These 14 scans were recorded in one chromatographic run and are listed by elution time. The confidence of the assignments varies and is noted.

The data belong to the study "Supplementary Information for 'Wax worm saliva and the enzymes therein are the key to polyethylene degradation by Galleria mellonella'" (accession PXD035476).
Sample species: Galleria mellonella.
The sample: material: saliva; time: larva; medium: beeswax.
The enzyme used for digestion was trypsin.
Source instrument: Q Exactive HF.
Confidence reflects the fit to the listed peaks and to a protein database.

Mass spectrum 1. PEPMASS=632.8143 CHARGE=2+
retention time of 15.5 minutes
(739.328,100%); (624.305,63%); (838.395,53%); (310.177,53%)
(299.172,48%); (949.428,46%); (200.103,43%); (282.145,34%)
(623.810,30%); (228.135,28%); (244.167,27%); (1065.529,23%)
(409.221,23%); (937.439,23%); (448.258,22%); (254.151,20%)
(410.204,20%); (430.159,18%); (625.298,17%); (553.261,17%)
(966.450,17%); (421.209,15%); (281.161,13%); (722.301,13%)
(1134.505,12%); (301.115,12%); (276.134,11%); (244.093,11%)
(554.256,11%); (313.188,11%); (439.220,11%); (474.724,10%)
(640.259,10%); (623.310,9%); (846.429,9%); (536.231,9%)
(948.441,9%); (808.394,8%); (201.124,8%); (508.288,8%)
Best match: QAVQVN(+0.98)ANEYK
P(correct): 95%
Lower-ranked matches: nothing close
Mass error: +3.6 ppm; Explained intensity: 83%; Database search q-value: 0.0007
Marked peaks: 200.103: b2+; 228.135: VQ internal; 244.093: NE internal; 281.161: b3-H2O+; 282.145: b3-NH3+; 299.172: b3+; 301.115: N(+0.98)AN internal; 310.177: y2+; 409.221: b4-H2O+; 410.204: b4-NH3+; 421.209: y3-H2O+; 430.159: N(+0.98)ANE internal; 439.220: y3+; 474.724: y8-H2O++; 508.288: b5-H2O+; 536.231: y4-NH3+; 553.261: y4+; 623.310: b6-H2O+; 623.810: p-H2O++; 624.305: y5+; 722.301: y6-NH3+; 739.328: y6+; 808.394: b8-H2O+; 838.395: y7+; 937.439: b9-H2O+; 948.441: y8-H2O+; 949.428: y8-NH3+; 966.450: y8+; 1065.529: y9+

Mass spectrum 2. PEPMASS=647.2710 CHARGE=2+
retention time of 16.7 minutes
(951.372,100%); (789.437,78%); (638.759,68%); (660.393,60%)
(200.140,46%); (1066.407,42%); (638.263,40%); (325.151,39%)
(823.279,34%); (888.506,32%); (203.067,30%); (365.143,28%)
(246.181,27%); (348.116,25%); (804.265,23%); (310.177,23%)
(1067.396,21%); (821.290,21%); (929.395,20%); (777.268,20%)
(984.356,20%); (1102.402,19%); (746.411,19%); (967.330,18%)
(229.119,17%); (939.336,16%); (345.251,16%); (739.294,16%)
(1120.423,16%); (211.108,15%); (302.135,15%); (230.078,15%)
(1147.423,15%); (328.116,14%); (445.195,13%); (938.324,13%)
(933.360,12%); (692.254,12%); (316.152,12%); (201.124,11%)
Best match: QVDPDDEYYK plus a sodium ion in place of a proton (+21.982 Da), site not determined
P(correct): 90%
Lower-ranked matches: nothing close
Marked peaks: 200.140: a2+; 211.108: b2-NH3+; 310.177: y2+; 328.116: PDD internal; 348.116: b3-NH3+; 365.143: b3+; 638.263: p-H2O++; 638.759: p-NH3++; 692.254: b6+; 804.265: b7-NH3+; 821.290: b7+; 929.395: y7+; 967.330: b8-NH3+; 984.356: b8+; 1066.407: y8+; 1147.423: b9+

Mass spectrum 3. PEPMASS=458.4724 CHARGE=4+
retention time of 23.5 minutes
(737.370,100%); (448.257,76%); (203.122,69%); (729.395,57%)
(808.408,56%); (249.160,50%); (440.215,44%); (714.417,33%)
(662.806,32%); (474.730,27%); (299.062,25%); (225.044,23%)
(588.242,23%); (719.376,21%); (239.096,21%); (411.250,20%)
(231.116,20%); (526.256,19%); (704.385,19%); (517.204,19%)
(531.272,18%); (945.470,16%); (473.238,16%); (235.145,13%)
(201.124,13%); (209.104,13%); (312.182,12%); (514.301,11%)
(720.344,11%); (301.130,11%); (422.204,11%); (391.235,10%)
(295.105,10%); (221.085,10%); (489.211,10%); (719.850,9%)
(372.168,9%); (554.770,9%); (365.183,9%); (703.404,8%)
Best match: MVYISEYHAPNDVHR
P(correct): 99%
Lower-ranked matches: nothing close
Mass error: +4.7 ppm; Explained intensity: 39%; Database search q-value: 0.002
Marked peaks: 203.122: a2+; 231.116: b2+; 312.182: y2+; 372.168: YHA internal; 411.250: y3+; 473.238: y8++; 517.204: SEYH internal; 554.770: y9++; 662.806: y11++; 720.344: y6-NH3+; 737.370: y6+; 808.408: y7+; 945.470: y8+

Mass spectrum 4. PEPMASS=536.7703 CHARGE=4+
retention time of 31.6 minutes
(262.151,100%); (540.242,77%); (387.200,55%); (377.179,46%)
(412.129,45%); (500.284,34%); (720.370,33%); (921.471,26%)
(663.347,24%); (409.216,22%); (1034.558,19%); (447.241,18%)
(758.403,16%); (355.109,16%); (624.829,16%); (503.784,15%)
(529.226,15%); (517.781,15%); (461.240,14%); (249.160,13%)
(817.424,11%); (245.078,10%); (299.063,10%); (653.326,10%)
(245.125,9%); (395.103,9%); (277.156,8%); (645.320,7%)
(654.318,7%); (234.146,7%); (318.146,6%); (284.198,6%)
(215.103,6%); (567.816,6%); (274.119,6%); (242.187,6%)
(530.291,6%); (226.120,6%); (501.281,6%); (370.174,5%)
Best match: K(+57.02)TDKDIYIVDENIYDSR
P(correct): 25%
Lower-ranked matches: KTDK(+57.02)DIYIVDENIYDSR 25%; KTD(+57.02)KDIYIVDENIYDSR 10%; (+57.02)-KTDKDIYIVDENIYDSR 10%
Marked peaks for the leading candidate: 215.103: VD internal; 245.078: DE internal; 245.125: y2-NH3+; 249.160: IY-CO internal; 262.151: y2+; 277.156: IY internal; 377.179: y3+; 461.240: b7++; 517.781: b8++; 530.291: b4+; 540.242: y4+; 624.829: b10++; 645.320: b5+; 653.326: y5+; 758.403: b6+; 921.471: b7+; 1034.558: b8+

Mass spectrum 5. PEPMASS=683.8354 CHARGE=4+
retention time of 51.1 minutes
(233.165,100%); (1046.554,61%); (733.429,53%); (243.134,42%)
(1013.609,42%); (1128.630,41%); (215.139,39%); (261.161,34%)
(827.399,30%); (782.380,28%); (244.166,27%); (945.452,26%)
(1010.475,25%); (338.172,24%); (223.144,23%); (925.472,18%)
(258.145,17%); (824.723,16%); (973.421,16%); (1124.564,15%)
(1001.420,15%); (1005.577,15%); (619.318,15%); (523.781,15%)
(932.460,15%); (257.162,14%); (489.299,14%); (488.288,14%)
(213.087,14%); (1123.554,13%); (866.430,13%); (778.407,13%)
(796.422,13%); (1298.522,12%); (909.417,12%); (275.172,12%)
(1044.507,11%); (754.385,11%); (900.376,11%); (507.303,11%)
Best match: unknown

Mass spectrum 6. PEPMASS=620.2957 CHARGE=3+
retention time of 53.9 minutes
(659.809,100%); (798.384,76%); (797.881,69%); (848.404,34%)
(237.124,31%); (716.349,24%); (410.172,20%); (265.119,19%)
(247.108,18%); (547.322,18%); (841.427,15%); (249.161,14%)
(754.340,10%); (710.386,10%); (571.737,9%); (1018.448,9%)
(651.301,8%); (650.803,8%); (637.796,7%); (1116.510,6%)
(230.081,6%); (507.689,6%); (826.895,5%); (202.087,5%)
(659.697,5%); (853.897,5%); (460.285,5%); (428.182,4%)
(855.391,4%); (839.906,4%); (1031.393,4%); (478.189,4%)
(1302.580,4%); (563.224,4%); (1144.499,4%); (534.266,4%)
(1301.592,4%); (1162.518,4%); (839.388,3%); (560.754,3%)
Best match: YTYIPTAADMYSTALR with a sodium ion in place of a proton (+21.982 Da) (unlocalised)
P(correct): 90%
Lower-ranked matches: nothing close
Marked peaks: 237.124: a2+; 247.108: b2-H2O+; 265.119: b2+; 410.172: b3-H2O+; 428.182: b3+; 460.285: y4+; 478.189: PTAAD(+21.98) internal; 547.322: y5+; 560.754: y10++; 650.803: y12-H2O++; 651.301: y12-NH3++; 659.809: y12++; 710.386: y6+; 716.349: y13++; 797.881: y14++; 798.384: y14++ isotope; 841.427: y7+; 848.404: y15++; 1018.448: b9+; 1301.592: y12-NH3+

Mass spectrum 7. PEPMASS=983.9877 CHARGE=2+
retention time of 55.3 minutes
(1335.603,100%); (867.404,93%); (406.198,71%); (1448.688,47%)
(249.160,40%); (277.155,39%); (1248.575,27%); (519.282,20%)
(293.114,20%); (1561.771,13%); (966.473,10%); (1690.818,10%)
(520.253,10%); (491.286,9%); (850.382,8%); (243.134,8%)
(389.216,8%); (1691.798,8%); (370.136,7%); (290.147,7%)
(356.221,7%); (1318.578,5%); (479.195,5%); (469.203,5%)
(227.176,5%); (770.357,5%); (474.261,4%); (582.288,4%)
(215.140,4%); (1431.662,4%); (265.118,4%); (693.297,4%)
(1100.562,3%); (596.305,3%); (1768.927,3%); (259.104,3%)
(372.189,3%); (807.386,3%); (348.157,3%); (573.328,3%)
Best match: IYELLSN(-17.03)GQVPSYMVDR
P(correct): 60%
Lower-ranked matches: IYELLSNGQ(-17.03)VPSYMVDR 15%
Marked peaks for the leading candidate: 215.140: EL-CO internal; 227.176: LL internal; 243.134: EL internal; 249.160: a2+; 265.118: YE-CO internal; 277.155: b2+; 290.147: y2+; 293.114: YE internal; 348.157: PSY internal; 356.221: ELL internal; 370.136: SN(-17.03)GQ internal; 372.189: y3-NH3+; 389.216: y3+; 406.198: b3+; 479.195: PSYM internal; 491.286: a4+; 519.282: b4+; 520.253: y4+; 693.297: PSYMVD internal; 770.357: y6+; 850.382: y7-NH3+; 867.404: y7+; 966.473: y8+; 1100.562: b10+; 1248.575: y11+; 1318.578: y12-NH3+; 1335.603: y12+; 1431.662: y13-NH3+; 1448.688: y13+; 1561.771: y14+; 1690.818: y15+

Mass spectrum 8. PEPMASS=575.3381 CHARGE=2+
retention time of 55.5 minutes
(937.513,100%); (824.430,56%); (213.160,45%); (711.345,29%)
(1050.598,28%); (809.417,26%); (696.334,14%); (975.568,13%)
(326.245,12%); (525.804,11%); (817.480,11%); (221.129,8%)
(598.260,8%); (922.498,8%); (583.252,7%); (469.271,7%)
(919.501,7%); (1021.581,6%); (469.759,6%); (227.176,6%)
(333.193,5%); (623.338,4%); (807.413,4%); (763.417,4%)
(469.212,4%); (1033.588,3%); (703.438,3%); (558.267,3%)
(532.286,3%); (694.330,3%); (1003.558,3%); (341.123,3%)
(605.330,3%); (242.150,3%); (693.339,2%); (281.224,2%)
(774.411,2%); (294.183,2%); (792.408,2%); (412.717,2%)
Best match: VLLLLENWK, carrying a sodium ion in place of a proton (+21.982 Da) at an undetermined site
P(correct): 90%
Lower-ranked matches: nothing close
Marked peaks: 213.160: b2+; 227.176: LL internal; 326.245: b3+; 333.193: y2+; 412.717: y6++; 525.804: y8++; 598.260: y4+; 693.339: y5-H2O+; 703.438: b6+; 711.345: y5+; 817.480: b7+; 824.430: y6+; 919.501: y7-H2O+; 937.513: y7+; 975.568: a8+; 1003.558: b8+; 1050.598: y8+

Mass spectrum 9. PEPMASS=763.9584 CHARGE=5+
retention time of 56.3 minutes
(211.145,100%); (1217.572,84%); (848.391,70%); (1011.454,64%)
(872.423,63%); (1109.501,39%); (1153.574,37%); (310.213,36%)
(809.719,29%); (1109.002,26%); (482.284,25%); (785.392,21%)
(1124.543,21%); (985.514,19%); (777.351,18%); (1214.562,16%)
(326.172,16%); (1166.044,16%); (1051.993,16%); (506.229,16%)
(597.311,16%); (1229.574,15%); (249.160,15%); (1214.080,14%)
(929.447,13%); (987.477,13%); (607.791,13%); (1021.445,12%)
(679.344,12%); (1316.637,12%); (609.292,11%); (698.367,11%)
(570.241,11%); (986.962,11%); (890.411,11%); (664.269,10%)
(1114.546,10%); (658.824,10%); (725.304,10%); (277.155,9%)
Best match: GPAHGDELAYLFDPLDEDGNSIEKDEISSTDAHVR isolated at M+3
P(correct): 85%
Lower-ranked matches: GPAHGDELAYLFDPLDEDGN(+0.98)SIEKDEISSTDAHVR isolated at M+2 10%
Explained intensity: 69%; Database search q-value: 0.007
Marked peaks for the leading candidate: 211.145: PL internal; 249.160: YL-CO internal; 277.155: YL internal; 326.172: DPL internal; 482.284: y4+; 506.229: b10++; 570.241: PLDED internal; 597.311: y5+; 664.269: b7+; 679.344: y12++; 698.367: y6+; 777.351: b8+; 785.392: y7+; 809.719: y22+++; 848.391: b9+; 872.423: y8+; 929.447: y17++; 985.514: y9+; 986.962: y18++; 1011.454: b10+; 1109.002: y20++; 1109.501: y20++ isotope; 1114.546: y10+; 1124.543: b11+; 1214.080: y22++; 1229.574: y11+

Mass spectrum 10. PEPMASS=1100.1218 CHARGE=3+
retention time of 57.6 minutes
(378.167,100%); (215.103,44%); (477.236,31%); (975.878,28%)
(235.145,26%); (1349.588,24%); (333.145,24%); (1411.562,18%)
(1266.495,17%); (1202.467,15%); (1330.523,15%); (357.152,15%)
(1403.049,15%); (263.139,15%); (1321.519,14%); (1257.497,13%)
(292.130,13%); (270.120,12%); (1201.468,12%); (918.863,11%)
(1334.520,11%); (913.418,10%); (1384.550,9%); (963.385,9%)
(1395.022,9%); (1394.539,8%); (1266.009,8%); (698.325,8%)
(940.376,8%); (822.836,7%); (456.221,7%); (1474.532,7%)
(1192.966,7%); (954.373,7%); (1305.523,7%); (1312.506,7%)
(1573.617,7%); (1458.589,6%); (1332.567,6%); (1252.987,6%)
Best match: DVYVYQEGEQYPYYNSYWSQNQVSNH plus a potassium ion in place of a proton (+37.956 Da), site not determined
P(correct): 40%
Lower-ranked matches: nothing close
Marked peaks: 215.103: b2+; 235.145: VY-CO internal; 263.139: VY internal; 270.120: y2+; 292.130: YQ internal; 357.152: y3+; 378.167: b3+; 456.221: y4+; 477.236: b4+; 698.325: y6+; 913.418: y8+; 1192.966: y19-NH3++; 1257.497: y20-NH3++; 1266.009: y20++; 1321.519: y21-NH3++; 1332.567: y11-NH3+; 1349.588: y11+; 1394.539: b11-H2O+; 1403.049: y22-NH3++; 1411.562: y22++

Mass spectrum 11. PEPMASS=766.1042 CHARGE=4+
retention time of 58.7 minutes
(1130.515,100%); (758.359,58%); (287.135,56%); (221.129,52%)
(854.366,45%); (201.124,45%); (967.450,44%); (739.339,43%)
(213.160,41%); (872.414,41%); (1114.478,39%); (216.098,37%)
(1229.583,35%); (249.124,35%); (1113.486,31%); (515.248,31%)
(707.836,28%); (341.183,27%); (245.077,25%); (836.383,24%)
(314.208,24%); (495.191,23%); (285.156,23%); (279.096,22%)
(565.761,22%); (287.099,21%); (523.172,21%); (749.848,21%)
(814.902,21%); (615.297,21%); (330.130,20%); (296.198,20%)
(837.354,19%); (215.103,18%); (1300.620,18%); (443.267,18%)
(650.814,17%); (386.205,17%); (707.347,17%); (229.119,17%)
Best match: not identified

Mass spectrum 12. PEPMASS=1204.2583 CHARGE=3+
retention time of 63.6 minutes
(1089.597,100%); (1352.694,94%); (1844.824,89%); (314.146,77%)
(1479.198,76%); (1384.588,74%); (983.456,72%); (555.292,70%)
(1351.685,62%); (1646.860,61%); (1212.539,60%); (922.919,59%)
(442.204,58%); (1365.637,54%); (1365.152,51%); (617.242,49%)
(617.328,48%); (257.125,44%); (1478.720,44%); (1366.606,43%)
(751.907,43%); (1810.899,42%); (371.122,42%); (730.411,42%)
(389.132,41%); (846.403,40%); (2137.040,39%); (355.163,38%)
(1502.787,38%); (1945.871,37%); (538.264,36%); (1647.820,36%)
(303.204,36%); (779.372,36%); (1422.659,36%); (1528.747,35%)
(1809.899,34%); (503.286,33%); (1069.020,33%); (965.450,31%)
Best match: NAQQLVLDYSDNIYYYGEDKQ(+0.98)PYVINAEGVK
P(correct): 75%
Lower-ranked matches: NAQQLVLDYSDN(+0.98)IYYYGEDKQPYVINAEGVK 5%
Marked peaks for the leading candidate: 257.125: QQ internal; 303.204: y3+; 314.146: b3+; 442.204: b4+; 503.286: y5+; 538.264: b5-NH3+; 555.292: b5+; 617.328: y6+; 730.411: y7+; 1069.020: y18++; 1089.597: y10+; 1365.152: y23++; 1422.659: y24++; 1479.198: y25++; 1528.747: y26++; 1647.820: y15+; 1810.899: y16+; 2137.040: y18+

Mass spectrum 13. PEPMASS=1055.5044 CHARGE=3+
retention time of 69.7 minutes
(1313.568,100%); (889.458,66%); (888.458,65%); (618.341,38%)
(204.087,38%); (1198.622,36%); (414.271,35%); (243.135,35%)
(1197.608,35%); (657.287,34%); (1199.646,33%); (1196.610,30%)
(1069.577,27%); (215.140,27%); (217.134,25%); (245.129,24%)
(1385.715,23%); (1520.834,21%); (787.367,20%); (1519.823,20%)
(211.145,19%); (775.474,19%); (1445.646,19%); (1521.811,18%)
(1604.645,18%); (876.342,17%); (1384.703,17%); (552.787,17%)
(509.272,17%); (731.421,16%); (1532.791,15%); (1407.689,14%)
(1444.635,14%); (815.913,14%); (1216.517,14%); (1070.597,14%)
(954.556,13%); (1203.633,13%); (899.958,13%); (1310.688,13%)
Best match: LESPLELAEHINVIC(+57.02)MPGQDESFDQYK isolated at M+2
P(correct): 60%
Lower-ranked matches: nothing close
Marked peaks: 215.140: a2+; 243.135: b2+; 657.287: y11++; 787.367: y6+; 1216.517: y10+; 1313.568: y11+; 1604.645: y13+

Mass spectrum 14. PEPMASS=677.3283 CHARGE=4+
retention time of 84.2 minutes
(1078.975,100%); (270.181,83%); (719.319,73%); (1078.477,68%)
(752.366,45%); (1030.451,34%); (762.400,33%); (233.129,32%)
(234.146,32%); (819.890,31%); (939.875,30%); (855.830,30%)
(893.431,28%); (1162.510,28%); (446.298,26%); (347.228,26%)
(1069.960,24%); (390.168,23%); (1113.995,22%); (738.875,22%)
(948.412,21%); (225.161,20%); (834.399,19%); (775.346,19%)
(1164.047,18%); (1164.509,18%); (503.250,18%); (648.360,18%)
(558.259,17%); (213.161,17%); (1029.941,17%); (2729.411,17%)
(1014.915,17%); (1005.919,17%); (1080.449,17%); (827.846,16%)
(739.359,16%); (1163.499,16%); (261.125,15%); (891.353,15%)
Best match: GIVLPAPYEIWPEYFMNSDVLSK and a calcium ion in place of two protons (+37.947 Da), position not fixed by the fragments
P(correct): 90%
Lower-ranked matches: nothing close
Marked peaks: 234.146: y2+; 270.181: b3+; 347.228: y3+; 390.168: PEY internal; 446.298: y4+; 648.360: y6+; 762.400: y7+; 893.431: y8+; 948.412: y15++; 1029.941: y16++; 1030.451: y16++ isotope; 1069.960: y17-NH3++; 1078.477: y17++; 1078.975: y17++ isotope; 1113.995: y18++; 1162.510: y19++